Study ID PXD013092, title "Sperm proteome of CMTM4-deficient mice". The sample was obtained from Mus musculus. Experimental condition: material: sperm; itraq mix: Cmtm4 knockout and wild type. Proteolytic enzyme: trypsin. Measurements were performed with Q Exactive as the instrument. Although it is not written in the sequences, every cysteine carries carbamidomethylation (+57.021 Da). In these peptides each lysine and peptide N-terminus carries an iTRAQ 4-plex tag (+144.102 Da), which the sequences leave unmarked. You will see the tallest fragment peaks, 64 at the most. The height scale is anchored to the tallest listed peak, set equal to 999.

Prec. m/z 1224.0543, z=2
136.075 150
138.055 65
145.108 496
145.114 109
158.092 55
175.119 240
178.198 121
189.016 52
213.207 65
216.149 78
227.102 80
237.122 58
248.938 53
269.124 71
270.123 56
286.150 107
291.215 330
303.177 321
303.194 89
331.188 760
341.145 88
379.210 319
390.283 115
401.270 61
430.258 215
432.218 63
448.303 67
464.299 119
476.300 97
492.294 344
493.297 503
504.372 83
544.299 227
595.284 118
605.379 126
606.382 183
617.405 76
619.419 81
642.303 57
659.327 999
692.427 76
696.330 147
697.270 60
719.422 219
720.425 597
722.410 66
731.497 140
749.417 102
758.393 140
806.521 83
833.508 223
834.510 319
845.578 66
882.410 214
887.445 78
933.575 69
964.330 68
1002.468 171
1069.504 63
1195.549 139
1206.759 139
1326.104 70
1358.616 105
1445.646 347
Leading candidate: WVNDVEDSYGQQWTYEQR
Match probability: 99%
Other possibilities: none found
Monoisotopic mass: 2446.0948 Da | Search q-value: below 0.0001
What each peak is: 175.119 -> y1; 303.177 -> y2; 432.218 -> y3; 595.284 -> y4; 696.330 -> y5; 882.410 -> y6; 1195.549 -> y9; 1358.616 -> y10; 1445.646 -> y11; 331.188 -> b1; 430.258 -> b2; 544.299 -> b3; 659.327 -> b4; 758.393 -> b5; 887.445 -> b6; 1002.468 -> b7; 158.092 -> y1-NH3; 286.150 -> y2-NH3; 642.303 -> b4-NH3; 303.194 -> a1; 136.075 -> immonium Y; 145.108 -> whole tag